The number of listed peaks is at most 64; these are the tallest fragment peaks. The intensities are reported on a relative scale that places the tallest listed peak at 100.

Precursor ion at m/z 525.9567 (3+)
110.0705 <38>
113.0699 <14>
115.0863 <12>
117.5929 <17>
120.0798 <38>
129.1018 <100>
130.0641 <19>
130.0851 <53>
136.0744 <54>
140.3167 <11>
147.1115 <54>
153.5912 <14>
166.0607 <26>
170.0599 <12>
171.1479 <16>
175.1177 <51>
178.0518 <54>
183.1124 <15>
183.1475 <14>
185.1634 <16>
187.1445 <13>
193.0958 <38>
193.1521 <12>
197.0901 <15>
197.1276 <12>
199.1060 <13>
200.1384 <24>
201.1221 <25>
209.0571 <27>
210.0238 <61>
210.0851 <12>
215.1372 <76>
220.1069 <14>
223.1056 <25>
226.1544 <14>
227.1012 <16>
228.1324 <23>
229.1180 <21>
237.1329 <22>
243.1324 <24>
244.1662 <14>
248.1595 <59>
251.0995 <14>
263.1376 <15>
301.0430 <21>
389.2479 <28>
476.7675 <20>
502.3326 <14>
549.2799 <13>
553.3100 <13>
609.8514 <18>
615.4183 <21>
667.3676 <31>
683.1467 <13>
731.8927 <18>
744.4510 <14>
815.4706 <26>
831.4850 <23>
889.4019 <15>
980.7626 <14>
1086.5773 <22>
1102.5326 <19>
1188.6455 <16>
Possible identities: {"LEDLTSRGETLLTK": "99%"}
Mods: none
Elemental formula: C67H118N18O25
Theoretical neutral mass: 1574.8516 Da
Precursor mass error: -2.1 ppm
Matched intensity: 30%
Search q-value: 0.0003
Source protein: Putative ABC transporter, periplasmic substrate-binding protein, MCE domain-containing (NITMOv2_1751, A0A0K2GB24)
Residues: 264-277
Organism: Nitrospira moscoviensis
Observed mass: 1574.848 Da
Annotation:
129.10 → y1-H2O
130.09 → y1-NH3
147.11 → y1
215.14 → a2
243.13 → b2
248.16 → y2
553.31 → y10++
609.85 → y11++
667.37 → y12++
731.89 → y13++
1102.53 → b10

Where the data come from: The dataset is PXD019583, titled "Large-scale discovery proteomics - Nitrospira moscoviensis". Species of origin: Nitrospira moscoviensis. The sample: run type: fraction series; strain: M-1; genome: NZ_CP011801.1; material: cells; medium: NOB mineral salts medium with nitrite; setting: membrane bioreactor, steady state; extract: soluble protein fraction, high pH reversed-phase fractionated; fraction: high pH fraction 4. The protease used was trypsin. Instrument: Q Exactive.